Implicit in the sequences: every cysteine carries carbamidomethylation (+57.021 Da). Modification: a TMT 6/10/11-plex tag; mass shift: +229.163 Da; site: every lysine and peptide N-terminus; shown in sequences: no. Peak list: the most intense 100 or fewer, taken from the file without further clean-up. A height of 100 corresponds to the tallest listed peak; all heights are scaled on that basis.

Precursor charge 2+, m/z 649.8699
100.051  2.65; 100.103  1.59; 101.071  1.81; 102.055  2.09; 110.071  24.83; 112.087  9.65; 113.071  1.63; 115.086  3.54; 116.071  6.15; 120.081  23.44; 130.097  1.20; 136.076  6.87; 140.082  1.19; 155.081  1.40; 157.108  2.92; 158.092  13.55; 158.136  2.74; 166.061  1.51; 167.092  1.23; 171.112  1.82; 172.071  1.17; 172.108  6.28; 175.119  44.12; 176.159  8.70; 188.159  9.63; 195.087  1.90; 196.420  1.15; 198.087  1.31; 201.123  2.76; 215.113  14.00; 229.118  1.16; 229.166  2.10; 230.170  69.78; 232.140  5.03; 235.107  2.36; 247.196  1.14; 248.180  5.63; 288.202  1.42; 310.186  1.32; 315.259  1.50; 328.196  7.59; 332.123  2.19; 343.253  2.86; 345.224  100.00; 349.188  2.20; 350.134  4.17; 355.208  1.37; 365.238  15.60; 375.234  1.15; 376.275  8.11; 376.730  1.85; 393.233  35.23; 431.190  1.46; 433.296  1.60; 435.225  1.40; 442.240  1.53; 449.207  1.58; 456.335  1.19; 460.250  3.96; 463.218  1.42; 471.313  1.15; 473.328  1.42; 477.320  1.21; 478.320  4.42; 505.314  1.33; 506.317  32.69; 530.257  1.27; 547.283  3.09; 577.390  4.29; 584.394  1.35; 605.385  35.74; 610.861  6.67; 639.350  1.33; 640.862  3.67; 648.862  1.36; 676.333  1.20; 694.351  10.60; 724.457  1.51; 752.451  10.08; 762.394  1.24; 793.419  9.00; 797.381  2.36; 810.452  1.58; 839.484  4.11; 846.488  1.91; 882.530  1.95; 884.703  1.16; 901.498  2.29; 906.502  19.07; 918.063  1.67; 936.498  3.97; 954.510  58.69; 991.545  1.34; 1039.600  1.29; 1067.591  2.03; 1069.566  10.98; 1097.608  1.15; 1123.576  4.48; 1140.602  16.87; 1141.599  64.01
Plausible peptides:
* YLVFSDIGR (confidence 99%)
Mods: only the fixed ones
Error: +1.5 ppm
Cleavages seen: 8 of 8
Protein: Enhancer of mRNA-decapping protein 4 C-terminal domain-containing protein (NEMVEDRAFT_v1g220599, A7T0T8)
Precursor neutral mass: 1297.725 Da
Order not shown by the fragments: none
Fragment ions: 345.224 y3; 230.170 intact tag; 954.510 b6; 175.119 y1; 605.385 b3; 393.233 b1; 506.317 b2; 120.081 imm(F); 906.502 y8; 365.238 a1; 215.113 y2-NH3; 158.092 y1-NH3; 694.351 y6; 752.451 b4; 112.087 imm(R-NH3); 793.419 y7; 328.196 y3-NH3; 136.076 imm(Y); 232.140 y2; 478.320 a2; 577.390 a3; 350.134 int FSD; 839.484 b5; 936.498 b6-H2O; 460.250 y4; 640.862 precursor-H2O++; 547.283 y5; 157.108 y1-H2O; 201.123 int DI-CO; 235.107 int FS; 332.123 int FSD-H2O; 1067.591 b7; 171.112 int IG; 442.240 y4-H2O; 724.457 a4; 463.218 int FSDI; 1039.600 a7; 530.257 y5-NH3; 676.333 y6-H2O; 229.118 int DI

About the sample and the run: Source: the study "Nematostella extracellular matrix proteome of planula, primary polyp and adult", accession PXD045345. Species sampled: Nematostella vectensis. The study defines the extracellular matrix proteome (matrisome) of the sea anemone Nematostella vectensis and how it changes across life stages. Decellularized mesoglea from planula larvae (3 dpf), primary polyps (10 dpf) and adults was analysed in biological triplicates by TMT9plex quantitative proteomics with high pH fractionation. Proteolysis: trypsin. Which instrument? Q Exactive.